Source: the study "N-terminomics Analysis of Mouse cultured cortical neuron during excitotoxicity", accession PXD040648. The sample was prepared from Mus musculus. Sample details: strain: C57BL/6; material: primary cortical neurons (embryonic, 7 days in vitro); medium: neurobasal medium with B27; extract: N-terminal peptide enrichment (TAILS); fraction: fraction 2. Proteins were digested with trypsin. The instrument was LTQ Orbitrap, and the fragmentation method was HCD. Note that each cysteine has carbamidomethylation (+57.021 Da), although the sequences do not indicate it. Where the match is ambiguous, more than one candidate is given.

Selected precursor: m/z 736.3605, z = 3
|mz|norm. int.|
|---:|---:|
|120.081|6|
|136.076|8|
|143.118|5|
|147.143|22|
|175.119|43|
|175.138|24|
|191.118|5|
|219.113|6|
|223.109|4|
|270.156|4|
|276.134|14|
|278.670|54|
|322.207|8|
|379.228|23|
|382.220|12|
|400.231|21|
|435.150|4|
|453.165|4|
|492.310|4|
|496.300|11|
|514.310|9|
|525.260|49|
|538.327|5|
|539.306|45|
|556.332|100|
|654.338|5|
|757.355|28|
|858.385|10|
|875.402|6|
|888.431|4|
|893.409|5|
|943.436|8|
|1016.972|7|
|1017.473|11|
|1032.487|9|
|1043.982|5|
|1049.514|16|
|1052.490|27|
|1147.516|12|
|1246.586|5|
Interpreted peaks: 120.081: imm F | 136.076: imm Y | 147.143: a2 | 175.119: y1 | 175.138: b2 | 191.118: int AF-28 | 219.113: int AF | 270.156: y4-17^2 | 276.134: int AFG | 278.670: y4^2 | 322.207: b3 | 379.228: b4 | 382.220: int PQR | 453.165: int SDSY | 492.310: b5 | 525.260: y9^2 | 539.306: y4-17 | 556.332: y4 | 654.338: y5-17 | 757.355: y13^2 | 858.385: y15^2 | 888.431: y7-17 | 943.436: y17^2 | 1016.972: b19^2 | 1017.473: b19^2 iso1 | 1032.487: y9-17 | 1043.982: y19-17^2 | 1049.514: y9 | 1052.490: y19^2 | 1147.516: y10-17 | 1246.586: y11-17
Likeliest peptide: [+32.0564]-AAFGISDSYVDGSSFDPQRR (confidence 0.40)